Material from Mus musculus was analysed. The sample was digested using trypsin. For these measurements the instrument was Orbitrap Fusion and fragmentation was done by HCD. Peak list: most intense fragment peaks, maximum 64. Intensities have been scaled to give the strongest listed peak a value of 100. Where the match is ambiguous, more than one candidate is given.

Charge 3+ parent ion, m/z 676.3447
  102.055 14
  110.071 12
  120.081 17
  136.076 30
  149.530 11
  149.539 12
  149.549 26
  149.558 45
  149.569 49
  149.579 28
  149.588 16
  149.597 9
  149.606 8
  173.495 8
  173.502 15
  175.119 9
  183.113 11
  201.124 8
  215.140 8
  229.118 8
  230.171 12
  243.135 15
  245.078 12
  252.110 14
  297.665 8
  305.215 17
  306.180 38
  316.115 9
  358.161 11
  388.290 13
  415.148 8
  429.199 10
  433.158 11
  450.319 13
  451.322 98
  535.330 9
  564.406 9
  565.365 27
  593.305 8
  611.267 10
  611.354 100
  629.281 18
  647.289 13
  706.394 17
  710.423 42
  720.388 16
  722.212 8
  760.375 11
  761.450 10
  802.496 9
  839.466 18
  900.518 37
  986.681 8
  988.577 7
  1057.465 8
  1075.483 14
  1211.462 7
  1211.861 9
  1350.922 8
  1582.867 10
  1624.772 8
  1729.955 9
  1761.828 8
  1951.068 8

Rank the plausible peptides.
- TSDETLLEDAIEVC(cam)K(tmtpro) [99%]

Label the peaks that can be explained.
102.06: Imm-E; 297.67: y2-NH3++; 305.22: cleaved tag; 306.18: y2++; 316.12: internal EDA; 358.16: internal LED; 415.15: b4-H2O+; 429.20: internal LEDA; 433.16: b4+; 451.32: y1+; 611.35: y2+; 629.28: b6-H2O+; 647.29: b6+; 710.42: y3+; 760.38: b7+; 839.47: y4+; 1057.47: b10-H2O+; 1075.48: b10+

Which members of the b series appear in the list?
b4, b6, b7 and b10.